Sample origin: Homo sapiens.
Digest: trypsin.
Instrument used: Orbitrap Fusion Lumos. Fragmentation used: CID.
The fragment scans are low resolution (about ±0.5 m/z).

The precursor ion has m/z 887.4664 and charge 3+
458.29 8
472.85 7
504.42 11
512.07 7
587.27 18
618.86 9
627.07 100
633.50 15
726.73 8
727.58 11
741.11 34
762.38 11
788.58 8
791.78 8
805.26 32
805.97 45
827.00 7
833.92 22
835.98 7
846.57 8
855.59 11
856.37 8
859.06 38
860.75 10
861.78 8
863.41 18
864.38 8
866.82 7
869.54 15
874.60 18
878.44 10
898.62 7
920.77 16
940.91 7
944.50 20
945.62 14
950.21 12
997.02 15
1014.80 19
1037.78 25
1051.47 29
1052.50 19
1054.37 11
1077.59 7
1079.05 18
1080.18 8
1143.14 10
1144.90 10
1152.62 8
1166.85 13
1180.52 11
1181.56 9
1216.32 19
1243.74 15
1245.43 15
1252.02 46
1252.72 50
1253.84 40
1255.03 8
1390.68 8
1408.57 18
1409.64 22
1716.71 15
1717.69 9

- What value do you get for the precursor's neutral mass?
  That works out to 2659.377 Da: (m/z − 1.00728) × 3.

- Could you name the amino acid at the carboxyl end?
  Lysine [K].

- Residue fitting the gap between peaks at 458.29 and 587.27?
  It works out to 128.98, which fits glutamate (E) (residue mass 129.04).

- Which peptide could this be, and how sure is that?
  (+229.16)-VEEK(+229.16)PPNPMEGMTEEQK(+229.16) [99%]

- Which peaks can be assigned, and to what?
  458.29  b2
472.85  b4^2
504.42  y2
587.27  b3
627.07  b7^2
741.11  b9^2
762.38  y4
805.26  b10^2
833.92  b11^2
859.06  y13^2
863.41  y5
864.38  y5+i
940.91  b13-H2O^2
944.50  b4
945.62  b4+i
950.21  b13^2
1014.80  b14^2
1037.78  y14^2
1051.47  y7
1052.50  y7+i
1079.05  b15^2
1143.14  b16^2
1166.85  y16^2
1180.52  y8
1181.56  y8+i
1252.72  b7
1253.84  b7+i
1390.68  y10-H2O
1408.57  y10
1716.71  y13
1717.69  y13+i

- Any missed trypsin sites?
  There are none.

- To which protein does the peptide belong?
  Chaperone Ric-8A (RIC8A, Q9NPQ8), residues 460 to 476.

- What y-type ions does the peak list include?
  y2, y4, y5, y7, y8, y10, y13, y14 and y16.

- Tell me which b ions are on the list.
  b2, b3, b4, b7, b9, b10, b11, b13, b14, b15 and b16.